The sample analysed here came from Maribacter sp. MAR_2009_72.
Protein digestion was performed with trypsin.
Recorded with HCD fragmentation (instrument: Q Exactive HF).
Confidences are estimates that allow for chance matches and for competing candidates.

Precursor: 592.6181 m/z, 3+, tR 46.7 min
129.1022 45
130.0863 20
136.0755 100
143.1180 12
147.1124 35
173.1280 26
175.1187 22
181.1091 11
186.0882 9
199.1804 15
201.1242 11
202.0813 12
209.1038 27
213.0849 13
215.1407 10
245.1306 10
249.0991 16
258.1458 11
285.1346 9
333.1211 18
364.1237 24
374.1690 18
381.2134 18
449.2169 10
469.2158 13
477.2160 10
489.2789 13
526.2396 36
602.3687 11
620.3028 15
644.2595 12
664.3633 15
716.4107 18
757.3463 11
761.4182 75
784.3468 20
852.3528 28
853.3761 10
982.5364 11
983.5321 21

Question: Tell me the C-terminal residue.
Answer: The residue is lysine (K).

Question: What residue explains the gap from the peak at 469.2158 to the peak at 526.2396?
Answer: Taking the difference yields 57.0238, in agreement with glycine (G), residue mass 57.0215.

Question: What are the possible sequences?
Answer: HAPYGPDNYPFEIQK - 99%

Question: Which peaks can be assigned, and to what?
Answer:
  129.1022 y1-H2O
  130.0863 y1-NH3
  136.0755 immonium Y
  147.1124 y1
  181.1091 a2
  209.1038 b2
  213.0849 int(PD)
  258.1458 y2-NH3
  374.1690 int(PFE)
  381.2134 y6²⁺
  469.2158 b4
  526.2396 b5
  664.3633 y5
  761.4182 y6
  852.3528 b8

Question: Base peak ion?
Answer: Ion immonium Y is the peak at m/z 136.0755: the immonium ion of tyrosine.

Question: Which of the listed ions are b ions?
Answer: b2, b4, b5 and b8.

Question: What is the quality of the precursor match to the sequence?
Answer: Theory gives m/z 592.6178; the error is then +0.6 ppm.

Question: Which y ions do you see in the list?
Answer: y1, y5 and y6.